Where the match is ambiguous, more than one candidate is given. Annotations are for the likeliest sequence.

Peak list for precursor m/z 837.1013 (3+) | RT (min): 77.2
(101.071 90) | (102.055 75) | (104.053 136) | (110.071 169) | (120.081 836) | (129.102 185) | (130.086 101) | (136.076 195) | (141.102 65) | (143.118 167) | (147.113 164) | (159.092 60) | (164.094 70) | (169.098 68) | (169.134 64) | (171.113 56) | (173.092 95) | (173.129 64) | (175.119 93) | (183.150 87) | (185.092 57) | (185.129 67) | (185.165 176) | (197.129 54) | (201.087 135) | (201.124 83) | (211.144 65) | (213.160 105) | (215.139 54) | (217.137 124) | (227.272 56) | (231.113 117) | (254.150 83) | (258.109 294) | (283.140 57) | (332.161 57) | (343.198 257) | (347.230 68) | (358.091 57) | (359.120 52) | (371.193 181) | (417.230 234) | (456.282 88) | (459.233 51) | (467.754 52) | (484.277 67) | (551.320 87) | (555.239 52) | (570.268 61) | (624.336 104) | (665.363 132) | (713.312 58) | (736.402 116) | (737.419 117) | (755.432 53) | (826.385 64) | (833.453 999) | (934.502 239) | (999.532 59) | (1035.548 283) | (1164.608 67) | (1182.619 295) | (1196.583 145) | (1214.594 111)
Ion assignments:
  102.055 imm. E
  120.081 imm. F
  129.102 y1-H2O
  130.086 y1-NH3
  141.102 internal PA-CO
  143.118 internal GI-CO
  147.113 y1
  169.098 internal PA
  171.113 internal GI
  173.092 a2
  173.129 internal TV-CO
  185.129 internal IA
  197.129 internal TI-H2O
  201.087 b2
  201.124 internal TV
  215.139 internal TI
  258.109 b3
  283.140 internal PAN
  343.198 a4
  347.230 y3
  359.120 internal AGDD
  371.193 b4
  417.230 y8²⁺
  456.282 a5
  467.754 y9²⁺
  484.277 b5
  551.320 y5
  624.336 b7-H2O
  665.363 y6
  736.402 y7
  737.419 b8-H2O
  755.432 b8
  833.453 y8
  934.502 y9
  1035.548 y10
  1164.608 y11-H2O
  1182.619 y11
  1196.583 b13-H2O
  1214.594 b13
Suggested sequence: AEGILGTIAGDDTIFTTPANGFTVK, 99%
Modified residues: none; Monoisotopic mass: 2508.2748 Da; Error: +2.9 ppm; Explained intensity: 74%; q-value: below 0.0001; Neutral mass: 2508.282 Da

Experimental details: The protease here was trypsin. Fragmentation type: HCD.